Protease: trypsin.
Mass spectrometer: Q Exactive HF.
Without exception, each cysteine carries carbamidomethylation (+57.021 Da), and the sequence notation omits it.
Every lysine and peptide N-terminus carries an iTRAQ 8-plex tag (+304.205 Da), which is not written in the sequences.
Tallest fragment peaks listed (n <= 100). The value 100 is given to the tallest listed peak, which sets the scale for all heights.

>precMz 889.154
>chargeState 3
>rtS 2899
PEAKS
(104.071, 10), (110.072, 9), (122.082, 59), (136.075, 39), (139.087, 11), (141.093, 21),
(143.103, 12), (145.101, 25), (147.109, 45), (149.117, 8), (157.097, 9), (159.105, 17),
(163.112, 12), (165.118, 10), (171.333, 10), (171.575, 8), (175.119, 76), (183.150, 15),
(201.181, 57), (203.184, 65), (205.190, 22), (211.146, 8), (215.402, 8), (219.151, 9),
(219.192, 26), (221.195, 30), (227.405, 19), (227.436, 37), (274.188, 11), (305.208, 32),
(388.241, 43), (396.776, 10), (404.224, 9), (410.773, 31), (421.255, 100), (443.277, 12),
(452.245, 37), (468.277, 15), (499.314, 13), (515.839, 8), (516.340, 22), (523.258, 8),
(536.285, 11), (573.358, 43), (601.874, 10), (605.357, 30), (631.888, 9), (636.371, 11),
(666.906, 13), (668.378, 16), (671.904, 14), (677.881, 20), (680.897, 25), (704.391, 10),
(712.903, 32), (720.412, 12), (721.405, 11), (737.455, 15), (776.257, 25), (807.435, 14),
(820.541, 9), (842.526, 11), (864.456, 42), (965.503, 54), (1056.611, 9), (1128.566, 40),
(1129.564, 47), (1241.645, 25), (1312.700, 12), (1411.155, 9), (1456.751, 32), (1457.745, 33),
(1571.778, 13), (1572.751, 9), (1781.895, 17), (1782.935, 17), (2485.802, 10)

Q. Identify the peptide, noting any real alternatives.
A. M[Oxidation]KPLDGSALYTGSALDFVR
Certainty: 99%

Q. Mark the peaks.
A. 136.08 (imm Y); 175.12 (y1); 274.19 (y2); 404.22 (y7++); 421.26 (y3); 452.25 (b1); 536.29 (y4); 605.36 (b5++); 668.38 (b7-H2O++); 704.39 (b8-NH3++); 712.90 (b8++); 720.41 (y6); 807.44 (y7); 864.46 (y8); 965.50 (y9); 1128.57 (y10); 1129.56 (y10 M+1); 1241.65 (y11); 1312.70 (y12); 1456.75 (y14); 1457.75 (y14 M+1); 1571.78 (y15); 1781.90 (y17)

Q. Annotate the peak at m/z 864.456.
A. That peak, m/z 864.456, is y8: the last 8 residues (GSALDFVR), charge 1+.

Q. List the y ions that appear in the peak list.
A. y1, y2, y3, y4, y6, y7, y8, y9, y10, y11, y12, y14, y15 and y17.